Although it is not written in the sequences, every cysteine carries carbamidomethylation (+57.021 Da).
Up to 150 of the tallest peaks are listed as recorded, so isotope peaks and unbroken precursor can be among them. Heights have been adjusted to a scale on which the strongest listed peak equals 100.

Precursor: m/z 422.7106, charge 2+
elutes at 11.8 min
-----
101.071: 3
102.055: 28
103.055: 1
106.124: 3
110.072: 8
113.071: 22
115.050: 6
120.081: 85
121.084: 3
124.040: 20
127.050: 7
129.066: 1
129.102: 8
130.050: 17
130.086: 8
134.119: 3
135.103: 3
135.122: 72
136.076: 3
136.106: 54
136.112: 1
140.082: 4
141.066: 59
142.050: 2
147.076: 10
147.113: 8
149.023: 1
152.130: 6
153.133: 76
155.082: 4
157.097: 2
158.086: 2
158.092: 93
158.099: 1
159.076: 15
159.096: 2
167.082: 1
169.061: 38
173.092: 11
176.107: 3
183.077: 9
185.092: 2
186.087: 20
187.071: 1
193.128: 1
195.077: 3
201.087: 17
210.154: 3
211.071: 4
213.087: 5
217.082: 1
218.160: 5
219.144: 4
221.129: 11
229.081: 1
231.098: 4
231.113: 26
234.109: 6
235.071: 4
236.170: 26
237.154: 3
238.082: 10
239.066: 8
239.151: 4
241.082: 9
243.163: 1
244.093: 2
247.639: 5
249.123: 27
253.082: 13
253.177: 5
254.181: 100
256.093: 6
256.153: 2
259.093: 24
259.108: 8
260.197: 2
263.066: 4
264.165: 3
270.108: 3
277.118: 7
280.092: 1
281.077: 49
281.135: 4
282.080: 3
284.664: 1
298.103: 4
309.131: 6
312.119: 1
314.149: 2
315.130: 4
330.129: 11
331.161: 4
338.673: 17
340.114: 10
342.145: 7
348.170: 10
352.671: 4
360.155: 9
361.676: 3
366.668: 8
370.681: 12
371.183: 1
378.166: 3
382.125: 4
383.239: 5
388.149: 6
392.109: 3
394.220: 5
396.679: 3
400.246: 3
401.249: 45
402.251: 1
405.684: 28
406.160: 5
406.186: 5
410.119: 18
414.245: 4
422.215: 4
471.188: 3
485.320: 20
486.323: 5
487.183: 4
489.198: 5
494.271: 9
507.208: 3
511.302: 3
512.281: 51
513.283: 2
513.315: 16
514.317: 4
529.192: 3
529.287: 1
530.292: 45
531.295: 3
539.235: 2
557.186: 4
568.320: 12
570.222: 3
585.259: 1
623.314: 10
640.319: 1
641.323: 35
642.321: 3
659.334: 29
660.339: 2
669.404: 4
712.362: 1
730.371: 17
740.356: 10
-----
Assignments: 153.133 -> y1; 254.181 -> y2; 401.249 -> y3; 530.292 -> y4; 659.334 -> y5; 730.371 -> y6; 186.087 -> b2; 315.130 -> b3; 135.122 -> y1-H2O; 136.106 -> y1-NH3; 236.170 -> y2-H2O; 237.154 -> y2-NH3; 383.239 -> y3-H2O; 512.281 -> y4-H2O; 641.323 -> y5-H2O; 712.362 -> y6-H2O; 169.061 -> b2-NH3; 298.103 -> b3-NH3; 158.092 -> a2; 173.092 -> internal-AE-CO; 183.077 -> internal-AE-H2O; 201.087 -> internal-AE; 221.129 -> internal-FT-CO; 231.098 -> internal-EE-CO; 231.113 -> internal-FT-H2O; 241.082 -> internal-EE-H2O; 249.123 -> internal-FT; 259.093 -> internal-EE; 259.108 -> internal-EF-H2O; 277.118 -> internal-EF; 312.119 -> internal-AEE-H2O; 330.129 -> internal-AEE; 360.155 -> internal-EFT-H2O; 378.166 -> internal-EFT; 388.149 -> internal-EEF-H2O; 406.160 -> internal-EEF; 507.208 -> internal-EEFT; 102.055 -> immonium E; 120.081 -> immonium F; 121.084 -> immonium F+i; 159.096 -> a2+i; 402.251 -> y3+i; 513.283 -> y4-H2O+i; 531.295 -> y4+i; 642.321 -> y5-H2O+i; 660.339 -> y5+i
Possible peptides:
* NAEEFTK(+6) [99%]
Mods: a heavy SILAC label on K7
Elemental formula: C30[13C]6H55N9O14
Monoisotopic mass: 843.4070 Da
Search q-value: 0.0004
Source protein: Ubiquitin-conjugating enzyme E2 L3 (Ube2l3, P68037)
Location: 139-145
Species: Mus musculus
Measured neutral mass: 843.407 Da

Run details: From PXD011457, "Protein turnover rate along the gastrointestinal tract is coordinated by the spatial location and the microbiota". The sample analysed here came from Mus musculus. The sample: treatment: germ-free. Digestion protease: trypsin. The technique used to fragment the peptides was HCD.